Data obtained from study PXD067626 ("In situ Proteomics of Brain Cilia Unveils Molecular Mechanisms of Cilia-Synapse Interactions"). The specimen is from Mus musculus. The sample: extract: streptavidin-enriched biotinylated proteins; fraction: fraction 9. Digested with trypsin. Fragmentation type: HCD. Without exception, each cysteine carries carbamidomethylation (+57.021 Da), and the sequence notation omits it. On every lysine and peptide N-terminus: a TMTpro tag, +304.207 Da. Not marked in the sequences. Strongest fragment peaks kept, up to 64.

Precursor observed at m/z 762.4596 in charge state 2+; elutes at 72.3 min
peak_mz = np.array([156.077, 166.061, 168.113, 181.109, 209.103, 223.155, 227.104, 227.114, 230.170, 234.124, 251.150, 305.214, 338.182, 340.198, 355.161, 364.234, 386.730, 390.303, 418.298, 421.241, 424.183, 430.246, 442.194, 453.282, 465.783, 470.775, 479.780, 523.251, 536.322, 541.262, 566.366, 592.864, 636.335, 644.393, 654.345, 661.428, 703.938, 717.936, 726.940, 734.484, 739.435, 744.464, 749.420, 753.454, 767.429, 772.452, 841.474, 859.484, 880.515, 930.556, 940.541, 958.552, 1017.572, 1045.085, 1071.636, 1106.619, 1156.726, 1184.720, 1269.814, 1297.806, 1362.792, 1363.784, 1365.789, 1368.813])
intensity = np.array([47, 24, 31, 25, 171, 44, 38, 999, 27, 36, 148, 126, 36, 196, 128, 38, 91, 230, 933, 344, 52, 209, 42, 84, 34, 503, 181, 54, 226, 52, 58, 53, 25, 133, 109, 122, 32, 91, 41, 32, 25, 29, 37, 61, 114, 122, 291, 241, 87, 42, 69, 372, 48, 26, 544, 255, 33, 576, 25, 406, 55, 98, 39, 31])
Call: IPEQSVLLLHA (0.99)
Modified residues: only the fixed ones | Elemental formula: C64[13C]7H119N15[15N]2O19 | Calculated monoisotopic mass: 1522.9044 Da | Mass error: +0.2 ppm | Intensity explained: 70% | Bond coverage: 9 of 10 | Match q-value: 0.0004 | From protein: Aspartate aminotransferase, mitochondrial (Got2, P05202) | Position in protein: 201-211 | Organism: Mus musculus
Identified fragments: y2-H2O 209.103 | internal-LH-CO 223.155 | internal-PE 227.104 | y2 227.114 | internal-LH 251.150 | tag ion 305.214 | y3 340.198 | internal-PEQ 355.161 | internal-LLH 364.234 | a1 390.303 | b1 418.298 | internal-PEQS 442.194 | y4 453.282 | internal-PEQSV 541.262 | y5 566.366 | b3 644.393 | internal-PEQSVL 654.345 | b10++ 717.936 | precursor-H2O++ 753.454 | b4 772.452 | b5-H2O 841.474 | b5 859.484 | a6 930.556 | b6-H2O 940.541 | b6 958.552 | b7 1071.636 | y10 1106.619 | a8 1156.726 | b8 1184.720 | a9 1269.814 | b9 1297.806